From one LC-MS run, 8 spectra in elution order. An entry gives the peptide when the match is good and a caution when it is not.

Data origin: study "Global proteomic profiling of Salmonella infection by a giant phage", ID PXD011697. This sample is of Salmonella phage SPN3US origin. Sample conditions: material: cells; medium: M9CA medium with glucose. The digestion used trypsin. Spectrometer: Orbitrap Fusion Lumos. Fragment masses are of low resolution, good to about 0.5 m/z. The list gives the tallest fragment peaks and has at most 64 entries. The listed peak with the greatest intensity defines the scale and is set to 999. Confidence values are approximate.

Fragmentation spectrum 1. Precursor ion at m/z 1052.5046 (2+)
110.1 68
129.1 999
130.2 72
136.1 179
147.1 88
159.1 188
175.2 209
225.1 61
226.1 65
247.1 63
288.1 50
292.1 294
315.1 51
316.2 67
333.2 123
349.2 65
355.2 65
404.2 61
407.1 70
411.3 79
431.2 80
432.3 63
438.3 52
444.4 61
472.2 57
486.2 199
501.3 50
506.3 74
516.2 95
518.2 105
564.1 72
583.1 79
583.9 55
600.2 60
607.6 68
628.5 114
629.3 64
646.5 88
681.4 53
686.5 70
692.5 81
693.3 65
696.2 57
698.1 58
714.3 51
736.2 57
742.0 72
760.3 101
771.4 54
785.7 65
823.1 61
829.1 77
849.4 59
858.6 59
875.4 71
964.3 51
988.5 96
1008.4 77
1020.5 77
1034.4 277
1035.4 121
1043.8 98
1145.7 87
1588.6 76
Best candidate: [-18.0106]-ELYKPETGESLDNQNAWK
Probability correct: 65%
Other contenders: none in contention
Identified fragments: 147.1 y(1); 333.2 y(2); 404.2 y(3); 518.2 y(4); 646.5 y(5); 760.3 y(6); 875.4 y(7); 988.5 y(8); 1588.6 y(14); 225.1 b(2); 516.2 b(4); 129.1 y(1)-H2O; 315.1 y(2)-H2O; 316.2 y(2)-NH3; 501.3 y(4)-NH3; 628.5 y(5)-H2O; 714.3 a(6); 1043.8 precursor-H2O(2+); 136.1 Y immonium; 159.1 W immonium

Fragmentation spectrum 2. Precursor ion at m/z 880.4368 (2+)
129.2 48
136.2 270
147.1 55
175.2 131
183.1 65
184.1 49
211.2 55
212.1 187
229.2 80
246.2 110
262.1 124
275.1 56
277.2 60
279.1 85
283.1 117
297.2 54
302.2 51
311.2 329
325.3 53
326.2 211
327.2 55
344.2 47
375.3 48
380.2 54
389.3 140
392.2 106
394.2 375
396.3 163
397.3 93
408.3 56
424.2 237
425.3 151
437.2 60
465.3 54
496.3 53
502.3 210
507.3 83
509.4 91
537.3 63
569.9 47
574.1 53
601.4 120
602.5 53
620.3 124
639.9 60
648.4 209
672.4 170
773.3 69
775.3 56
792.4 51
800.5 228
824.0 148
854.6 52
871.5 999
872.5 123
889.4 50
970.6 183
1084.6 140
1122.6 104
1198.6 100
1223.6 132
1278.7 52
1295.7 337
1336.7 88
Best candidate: YDDAPNNVAQAVIE[+14.0157]AR
Probability correct: 90%
Other contenders: none in contention
Monoisotopic mass: 1758.8537 Da; Precursor mass error: +3.0 ppm
Identified fragments: 175.2 y(1); 246.2 y(2); 389.3 y(3); 502.3 y(4); 601.4 y(5); 672.4 y(6); 800.5 y(7); 970.6 y(9); 1084.6 y(10); 1198.6 y(11); 1295.7 y(12); 279.1 b(2); 394.2 b(3); 465.3 b(4); 889.4 b(8); 229.2 y(2)-NH3; 854.6 y(8)-NH3; 1278.7 y(12)-NH3; 773.3 b(7)-NH3; 437.2 a(4); 648.4 y(12)(2+) or a(6); 602.5 y(5) iso1

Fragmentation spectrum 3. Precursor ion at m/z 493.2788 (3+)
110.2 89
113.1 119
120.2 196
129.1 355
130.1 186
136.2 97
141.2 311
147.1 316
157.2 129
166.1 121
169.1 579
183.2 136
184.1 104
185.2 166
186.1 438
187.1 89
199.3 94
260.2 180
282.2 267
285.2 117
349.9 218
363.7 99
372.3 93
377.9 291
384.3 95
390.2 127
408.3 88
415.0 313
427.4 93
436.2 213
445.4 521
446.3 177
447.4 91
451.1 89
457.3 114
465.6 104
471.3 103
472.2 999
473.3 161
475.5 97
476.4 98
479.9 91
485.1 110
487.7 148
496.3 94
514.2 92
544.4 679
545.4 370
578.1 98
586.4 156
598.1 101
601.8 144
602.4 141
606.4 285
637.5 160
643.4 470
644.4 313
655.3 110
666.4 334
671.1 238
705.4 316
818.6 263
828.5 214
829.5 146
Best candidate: M[+15.9949]GANFLK[+57.0215]VVGQIK
Probability correct: 90%
Other contenders: none in contention
Monoisotopic mass: 1476.8123 Da; Precursor mass error: +1.6 ppm
Identified fragments: 147.1 y(1); 260.2 y(2); 445.4 y(4); 544.4 y(5); 643.4 y(6); 828.5 y(7); 415.0 y(7)(2+); 471.3 y(8)(2+); 637.5 y(11)(2+); 390.2 b(4); 129.1 y(1)-H2O; 666.4 b(12)(2+) or y(12)(2+); 120.2 F immonium; 446.3 y(4) iso1; 829.5 y(7) iso1

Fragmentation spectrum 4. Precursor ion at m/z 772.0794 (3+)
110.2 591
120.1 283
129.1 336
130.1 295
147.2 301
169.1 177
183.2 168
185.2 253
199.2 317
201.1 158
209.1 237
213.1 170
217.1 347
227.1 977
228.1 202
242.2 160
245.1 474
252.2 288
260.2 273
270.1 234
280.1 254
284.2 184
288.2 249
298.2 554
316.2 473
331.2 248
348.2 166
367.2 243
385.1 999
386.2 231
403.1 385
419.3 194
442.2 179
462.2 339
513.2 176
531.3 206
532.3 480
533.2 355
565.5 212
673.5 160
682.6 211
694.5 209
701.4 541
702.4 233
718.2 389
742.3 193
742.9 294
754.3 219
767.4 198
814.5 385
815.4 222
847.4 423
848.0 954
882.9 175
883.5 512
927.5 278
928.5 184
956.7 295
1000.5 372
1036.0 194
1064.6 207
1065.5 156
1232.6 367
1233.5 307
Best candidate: [+42.0106]-DSASFAPLHNPAHLIGIAEALK
Probability correct: 90%
Other contenders: none in contention
Monoisotopic mass: 2313.2117 Da; Precursor mass error: +2.0 ppm
Identified fragments: 147.2 y(1); 260.2 y(2); 331.2 y(3); 531.3 y(5); 701.4 y(7); 814.5 y(8); 927.5 y(9); 1064.6 y(10); 1232.6 y(12); 848.0 y(16)(2+); 565.5 y(16)(3+); 882.9 y(17)(2+); 956.7 y(18)(2+); 1000.5 y(19)(2+); 1036.0 y(20)(2+); 245.1 b(2); 316.2 b(3); 403.1 b(4); 718.2 b(7); 694.5 b(13)(2+); 129.1 y(1)-H2O; 242.2 y(2)-H2O; 442.2 y(4)-H2O; 227.1 b(2)-H2O; 298.2 b(3)-H2O; 385.1 b(4)-H2O; 217.1 a(2); 288.2 a(3); 110.2 H immonium; 120.1 F immonium; 386.2 b(4)-H2O iso1; 702.4 y(7) iso1; 815.4 y(8) iso1; 928.5 y(9) iso1; 1065.5 y(10) iso1; 1233.5 y(12) iso1

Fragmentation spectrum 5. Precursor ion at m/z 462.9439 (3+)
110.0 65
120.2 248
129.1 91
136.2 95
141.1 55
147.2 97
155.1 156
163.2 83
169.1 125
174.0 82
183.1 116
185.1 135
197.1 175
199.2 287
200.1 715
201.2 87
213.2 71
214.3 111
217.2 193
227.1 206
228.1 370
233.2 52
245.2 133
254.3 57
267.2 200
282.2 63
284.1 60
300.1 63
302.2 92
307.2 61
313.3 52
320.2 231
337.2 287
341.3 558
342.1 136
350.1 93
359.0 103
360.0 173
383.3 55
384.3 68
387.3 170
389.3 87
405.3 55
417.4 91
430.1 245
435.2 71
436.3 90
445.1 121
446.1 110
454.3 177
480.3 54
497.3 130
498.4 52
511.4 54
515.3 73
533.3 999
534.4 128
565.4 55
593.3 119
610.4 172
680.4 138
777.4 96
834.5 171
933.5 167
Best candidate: NIIIVGPFPVW[+3.9949]K
Probability correct: 90%
Other contenders: none in contention
Monoisotopic mass: 1385.8071 Da; Precursor mass error: +2.0 ppm
Identified fragments: 147.2 y(1); 337.2 y(2); 169.1 y(2)(2+); 533.3 y(4); 267.2 y(4)(2+); 680.4 y(5); 777.4 y(6); 389.3 y(6)(2+); 834.5 y(7); 933.5 y(8); 228.1 b(2); 341.3 b(3); 454.3 b(4); 610.4 b(6); 129.1 y(1)-H2O; 320.2 y(2)-NH3; 200.1 a(2); 313.3 a(3); 436.3 y(3) or b(4)-H2O; 120.2 F immonium; 534.4 y(4) iso1

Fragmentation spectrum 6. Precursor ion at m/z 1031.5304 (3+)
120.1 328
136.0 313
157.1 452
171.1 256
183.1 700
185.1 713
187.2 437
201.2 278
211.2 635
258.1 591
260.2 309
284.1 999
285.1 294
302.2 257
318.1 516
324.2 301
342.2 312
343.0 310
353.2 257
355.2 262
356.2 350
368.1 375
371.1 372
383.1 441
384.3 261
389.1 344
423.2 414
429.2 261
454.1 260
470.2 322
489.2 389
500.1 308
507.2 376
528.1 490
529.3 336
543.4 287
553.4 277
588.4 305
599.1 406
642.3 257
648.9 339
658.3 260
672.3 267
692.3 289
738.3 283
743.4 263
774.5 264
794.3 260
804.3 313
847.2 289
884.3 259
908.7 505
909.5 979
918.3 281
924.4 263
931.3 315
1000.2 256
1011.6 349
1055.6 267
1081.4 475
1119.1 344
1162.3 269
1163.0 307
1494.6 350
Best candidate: no confident match

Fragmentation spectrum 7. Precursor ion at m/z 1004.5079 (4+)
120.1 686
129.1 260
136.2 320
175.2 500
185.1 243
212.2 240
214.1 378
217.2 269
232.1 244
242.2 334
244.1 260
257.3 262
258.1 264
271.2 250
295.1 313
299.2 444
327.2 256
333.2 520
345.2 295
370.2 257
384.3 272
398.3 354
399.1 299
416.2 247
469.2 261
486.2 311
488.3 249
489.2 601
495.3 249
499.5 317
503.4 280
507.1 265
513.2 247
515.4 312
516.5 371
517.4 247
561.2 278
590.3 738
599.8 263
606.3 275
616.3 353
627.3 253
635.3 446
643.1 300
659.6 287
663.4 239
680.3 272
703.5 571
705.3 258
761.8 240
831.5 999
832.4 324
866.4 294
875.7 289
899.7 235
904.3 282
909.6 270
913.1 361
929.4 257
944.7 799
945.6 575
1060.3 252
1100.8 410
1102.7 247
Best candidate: GGVLANGLNSFVSAVFNTFPNSC[+57.0215]FGQNNGVIQLTGVASR via the M+1 peak
Probability correct: 65%
Other contenders: GGVLAN[+0.9840]GLNSFVSAVFNTFPNSC[+57.0215]FGQNNGVIQLTGVASR [15%]
Either deamidation, or the instrument picked a heavier isotope.
Identified fragments (first sequence): 175.2 y(1); 333.2 y(3); 489.2 y(5); 590.3 y(6); 703.5 y(7); 831.5 y(8); 944.7 y(9); 1100.8 y(11); 1060.3 y(20)(2+); 214.1 b(3); 327.2 b(4); 398.3 b(5); 495.3 b(6)-NH3; 120.1 F immonium; 832.4 y(8) iso1; 945.6 y(9) iso1

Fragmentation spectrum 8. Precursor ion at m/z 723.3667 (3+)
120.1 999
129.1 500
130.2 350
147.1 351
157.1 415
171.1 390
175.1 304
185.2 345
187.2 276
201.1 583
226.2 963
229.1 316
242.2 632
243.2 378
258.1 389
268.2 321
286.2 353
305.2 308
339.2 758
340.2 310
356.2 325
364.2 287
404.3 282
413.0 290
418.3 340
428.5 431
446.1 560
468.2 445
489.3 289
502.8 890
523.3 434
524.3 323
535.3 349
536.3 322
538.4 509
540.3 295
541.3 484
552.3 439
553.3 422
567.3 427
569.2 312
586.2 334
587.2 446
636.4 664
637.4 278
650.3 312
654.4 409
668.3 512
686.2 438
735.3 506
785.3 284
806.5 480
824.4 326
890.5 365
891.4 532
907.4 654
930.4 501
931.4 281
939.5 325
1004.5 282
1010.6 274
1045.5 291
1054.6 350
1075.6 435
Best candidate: [+42.0106]-DQNGEVVAATSFTAVFASALK
Probability correct: 50%
Other contenders: none in contention
Identified fragments: 147.1 y(1); 418.3 y(4); 489.3 y(5); 636.4 y(6); 735.3 y(7); 806.5 y(8); 907.4 y(9); 1054.6 y(10); 286.2 b(2); 586.2 b(5); 258.1 a(2); 120.1 F immonium; 637.4 y(6) iso1